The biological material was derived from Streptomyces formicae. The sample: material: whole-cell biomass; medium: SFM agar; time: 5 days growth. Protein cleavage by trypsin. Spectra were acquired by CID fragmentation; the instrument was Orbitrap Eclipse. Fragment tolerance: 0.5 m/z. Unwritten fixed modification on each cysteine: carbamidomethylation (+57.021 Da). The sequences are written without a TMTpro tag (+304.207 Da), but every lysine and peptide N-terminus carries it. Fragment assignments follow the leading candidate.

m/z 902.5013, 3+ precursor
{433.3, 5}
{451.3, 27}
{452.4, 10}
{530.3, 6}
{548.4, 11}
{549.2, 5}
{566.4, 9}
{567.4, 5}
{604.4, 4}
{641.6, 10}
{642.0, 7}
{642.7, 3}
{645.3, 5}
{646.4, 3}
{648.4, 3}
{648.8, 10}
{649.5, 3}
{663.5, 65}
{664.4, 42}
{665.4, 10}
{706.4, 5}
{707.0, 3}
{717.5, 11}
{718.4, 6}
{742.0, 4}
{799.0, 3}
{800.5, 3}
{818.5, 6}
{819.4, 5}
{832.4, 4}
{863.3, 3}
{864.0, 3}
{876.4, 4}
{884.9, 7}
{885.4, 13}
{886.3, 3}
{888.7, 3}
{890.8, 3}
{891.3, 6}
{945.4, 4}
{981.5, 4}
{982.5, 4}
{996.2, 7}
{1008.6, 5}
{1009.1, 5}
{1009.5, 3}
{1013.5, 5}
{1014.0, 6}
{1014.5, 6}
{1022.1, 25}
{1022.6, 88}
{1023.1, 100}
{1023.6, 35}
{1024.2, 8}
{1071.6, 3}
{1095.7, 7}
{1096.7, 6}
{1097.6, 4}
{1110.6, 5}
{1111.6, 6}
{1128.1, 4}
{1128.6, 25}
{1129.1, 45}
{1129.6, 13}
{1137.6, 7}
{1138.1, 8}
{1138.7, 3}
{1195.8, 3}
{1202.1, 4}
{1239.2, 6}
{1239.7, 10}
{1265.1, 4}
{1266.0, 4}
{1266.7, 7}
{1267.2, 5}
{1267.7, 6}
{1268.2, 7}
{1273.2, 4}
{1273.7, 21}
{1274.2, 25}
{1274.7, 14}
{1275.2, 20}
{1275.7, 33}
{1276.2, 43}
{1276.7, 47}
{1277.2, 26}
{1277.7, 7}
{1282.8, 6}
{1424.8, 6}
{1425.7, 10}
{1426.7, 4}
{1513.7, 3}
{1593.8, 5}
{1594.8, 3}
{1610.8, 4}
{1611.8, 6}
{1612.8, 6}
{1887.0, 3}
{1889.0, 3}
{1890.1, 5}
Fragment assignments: 451.3 [y1] | 566.4 [y2] | 663.5 [y3] | 1095.7 [y4] | 641.6 [y6^2+] | 433.3 [b1] | 604.4 [b3] | 717.5 [b4] | 818.5 [b5] | 981.5 [b6] | 1110.6 [b7] | 648.4 [b9^2+] | 1424.8 [b10] | 1610.8 [b12] | 1022.1 [b13^2+] | 800.5 [b5-H2O] | 548.4 [y4^2+ or y2-H2O] | 452.4 [y1 M+1] | 718.4 [b4 M+1] | 1096.7 [y4 M+1]
Best candidate: QGNITYENAESVKPDK
Reliability: 0.99
Backbone bonds with an ion: 12 of 15
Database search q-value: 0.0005
From protein: Dipeptide-binding ABC transporter, periplasmic substrate-binding component (KY5_5211, A0A291QEU3)
Observed mass: 2704.482 Da
Stretches of unproven order: G2-N3, N8-A9, S11-V12